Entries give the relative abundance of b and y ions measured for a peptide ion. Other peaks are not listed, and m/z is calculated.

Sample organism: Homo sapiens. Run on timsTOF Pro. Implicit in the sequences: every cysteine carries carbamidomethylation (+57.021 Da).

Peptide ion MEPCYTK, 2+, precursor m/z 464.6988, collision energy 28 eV
248.1605	41	y2
261.0904	31	b2
411.2238	45	y3
571.2545	47	y4
668.3073	100	y5

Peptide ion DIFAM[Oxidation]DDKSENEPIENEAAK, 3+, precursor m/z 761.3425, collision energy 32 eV
331.1612	31	y6++
376.1867	18	b3
418.2296	39	y4
436.2296	26	y8++
447.2238	8	b4
532.2725	23	y5
557.7724	60	y10++
594.2592	12	b5
641.7664	40	b11++
661.3151	32	y6
706.2877	80	b12++
774.3992	27	y7
787.3707	28	y14++
844.8841	39	y15++
871.4520	100	y8
918.4018	43	y16++
953.9203	33	y17++
1000.4946	22	y9
1027.4546	32	y18++
1114.5375	14	y10
1168.4827	10	b10
1282.5256	41	b11
1411.5682	21	b12

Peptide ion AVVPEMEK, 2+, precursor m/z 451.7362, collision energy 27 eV
276.1554	100	y2
407.1959	98	y3
536.2385	66	y4
633.2913	69	y5
732.3597	83	y6
831.4280	79	y7

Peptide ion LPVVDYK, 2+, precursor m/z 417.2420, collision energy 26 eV
310.1761	69	y2
310.2125	36	b3
425.2031	84	y3
524.2715	57	y4
524.3079	45	b5
623.3399	52	y5
720.3926	100	y6

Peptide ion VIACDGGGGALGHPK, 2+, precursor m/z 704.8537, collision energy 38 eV
284.1969	37	b3
381.2245	18	y3
438.2459	29	y4
444.2275	39	b4
551.3300	35	y5
559.2545	41	b5
622.3671	4	y6
673.2974	18	b7
679.3886	30	y7
736.4100	29	y8
793.4315	64	y9
850.4530	40	y10
965.4799	100	y11
1125.5106	17	y12
1196.5477	31	y13